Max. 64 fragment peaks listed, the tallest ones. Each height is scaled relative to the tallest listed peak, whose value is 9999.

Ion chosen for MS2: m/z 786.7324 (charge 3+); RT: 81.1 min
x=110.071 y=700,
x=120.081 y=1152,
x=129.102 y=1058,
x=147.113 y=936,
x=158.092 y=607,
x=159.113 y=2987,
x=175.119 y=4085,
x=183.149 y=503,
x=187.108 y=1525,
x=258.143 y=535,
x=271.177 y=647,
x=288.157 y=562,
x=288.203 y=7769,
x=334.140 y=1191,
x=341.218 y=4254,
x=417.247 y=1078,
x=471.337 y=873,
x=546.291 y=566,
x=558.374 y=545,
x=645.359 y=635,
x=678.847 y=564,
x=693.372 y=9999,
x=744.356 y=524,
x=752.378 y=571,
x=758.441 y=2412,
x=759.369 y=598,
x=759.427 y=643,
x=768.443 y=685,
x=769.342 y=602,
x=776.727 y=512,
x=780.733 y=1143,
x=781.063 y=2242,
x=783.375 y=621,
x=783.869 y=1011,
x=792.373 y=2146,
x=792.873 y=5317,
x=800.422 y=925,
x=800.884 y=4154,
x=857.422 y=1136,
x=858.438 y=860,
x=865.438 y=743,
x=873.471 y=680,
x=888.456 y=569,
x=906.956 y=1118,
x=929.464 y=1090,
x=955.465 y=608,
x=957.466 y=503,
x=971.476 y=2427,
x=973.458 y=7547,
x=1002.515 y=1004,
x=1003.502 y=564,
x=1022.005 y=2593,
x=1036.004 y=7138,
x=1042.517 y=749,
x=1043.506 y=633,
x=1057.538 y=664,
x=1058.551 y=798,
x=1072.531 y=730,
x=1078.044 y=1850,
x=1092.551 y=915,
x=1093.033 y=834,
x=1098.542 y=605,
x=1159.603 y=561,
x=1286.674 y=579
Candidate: SVASREEVDVQREDLVEEIR
Estimated probability: 99%
Could also be: none
Calculated monoisotopic mass: 2357.1823 Da | Intensity explained: 69% | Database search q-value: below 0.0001 | Taxon: Mus musculus | Precursor neutral mass: 2357.175 Da
Peak identities: 175.119 = y1+ | 288.203 = y2+ | 417.247 = y3+ | 546.291 = y4+ | 645.359 = y5+ | 758.441 = y6+ | 873.471 = y7+ | 1002.515 = y8+ | 1286.674 = y10+ | 693.372 = y11++ | 800.422 = y13++ | 929.464 = y15++ | 187.108 = b2+ | 258.143 = b3+ | 759.369 = b7+ | 858.438 = b8+ | 973.458 = b9+ | 1072.531 = b10+ | 678.847 = b12++ | 800.884 = b14++ | 857.422 = b15++ | 906.956 = b16++ | 971.476 = b17++ | 1036.004 = b18++ | 1092.551 = b19++ | 158.092 = y1-NH3+ | 271.177 = y2-NH3+ | 1042.517 = y17-NH3++ | 1078.044 = y18-NH3++ | 792.373 = b14-NH3++ | 159.113 = a2+ | 780.733 = p-H2O+++ | 781.063 = p-NH3+++

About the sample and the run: Organism of origin: Mus musculus. Peptides were produced with trypsin as the protease. MS2 spectra: HCD, acquired on Orbitrap Exploris 480.